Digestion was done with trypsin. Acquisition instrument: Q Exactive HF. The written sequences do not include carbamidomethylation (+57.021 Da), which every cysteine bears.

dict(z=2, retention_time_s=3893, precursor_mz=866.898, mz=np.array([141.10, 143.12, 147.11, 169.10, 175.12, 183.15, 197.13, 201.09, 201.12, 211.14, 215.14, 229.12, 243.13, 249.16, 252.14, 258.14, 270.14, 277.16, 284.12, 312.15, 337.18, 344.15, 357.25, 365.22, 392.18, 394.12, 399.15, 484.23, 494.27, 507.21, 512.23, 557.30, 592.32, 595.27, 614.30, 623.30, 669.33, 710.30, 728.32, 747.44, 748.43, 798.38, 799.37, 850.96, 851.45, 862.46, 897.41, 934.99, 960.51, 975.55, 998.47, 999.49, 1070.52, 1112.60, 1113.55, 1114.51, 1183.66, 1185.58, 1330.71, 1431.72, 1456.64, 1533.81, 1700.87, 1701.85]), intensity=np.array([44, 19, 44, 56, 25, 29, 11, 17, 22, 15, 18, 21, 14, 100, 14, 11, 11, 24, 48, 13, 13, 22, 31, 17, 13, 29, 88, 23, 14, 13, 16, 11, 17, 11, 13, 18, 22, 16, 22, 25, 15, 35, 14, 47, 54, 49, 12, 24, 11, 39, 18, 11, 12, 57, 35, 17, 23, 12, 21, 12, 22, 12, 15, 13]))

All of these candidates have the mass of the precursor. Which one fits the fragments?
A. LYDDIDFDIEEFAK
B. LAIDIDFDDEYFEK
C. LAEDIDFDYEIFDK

A, sequence LYDDIDFDIEEFAK. b and y ions matched: 9 for A, 1 for B and 1 for C.

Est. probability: 99%
Peak assignments:
m/z 147.11: y1
m/z 365.22: y3
m/z 494.27: y4
m/z 623.30: y5
m/z 998.47: y8
m/z 1456.64: y12
m/z 277.16: b2
m/z 392.18: b3
m/z 507.21: b4
m/z 201.12: y2-NH3
m/z 249.16: a2